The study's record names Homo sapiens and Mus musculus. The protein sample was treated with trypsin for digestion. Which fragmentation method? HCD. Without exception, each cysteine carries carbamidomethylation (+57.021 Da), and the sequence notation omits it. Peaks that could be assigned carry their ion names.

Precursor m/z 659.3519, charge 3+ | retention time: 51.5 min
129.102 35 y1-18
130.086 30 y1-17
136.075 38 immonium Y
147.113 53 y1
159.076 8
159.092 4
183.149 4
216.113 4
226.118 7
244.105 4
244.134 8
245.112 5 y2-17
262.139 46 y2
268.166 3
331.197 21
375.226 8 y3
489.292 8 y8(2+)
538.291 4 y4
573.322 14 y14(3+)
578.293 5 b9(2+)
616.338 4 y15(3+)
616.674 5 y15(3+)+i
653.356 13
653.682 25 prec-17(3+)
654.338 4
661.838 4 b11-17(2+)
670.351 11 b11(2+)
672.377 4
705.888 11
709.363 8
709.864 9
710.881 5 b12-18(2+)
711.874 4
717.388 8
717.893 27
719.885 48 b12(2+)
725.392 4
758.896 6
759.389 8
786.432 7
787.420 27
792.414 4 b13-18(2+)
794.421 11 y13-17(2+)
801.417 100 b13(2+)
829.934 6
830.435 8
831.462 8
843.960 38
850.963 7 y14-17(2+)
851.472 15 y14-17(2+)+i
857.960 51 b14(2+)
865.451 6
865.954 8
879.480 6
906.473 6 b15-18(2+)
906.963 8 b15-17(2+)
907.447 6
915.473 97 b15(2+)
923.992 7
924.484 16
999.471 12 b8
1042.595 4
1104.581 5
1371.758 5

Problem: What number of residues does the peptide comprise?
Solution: Residues: 16.

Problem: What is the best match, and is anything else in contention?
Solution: EELRELNDRLAVYIDK
Certainty: 99%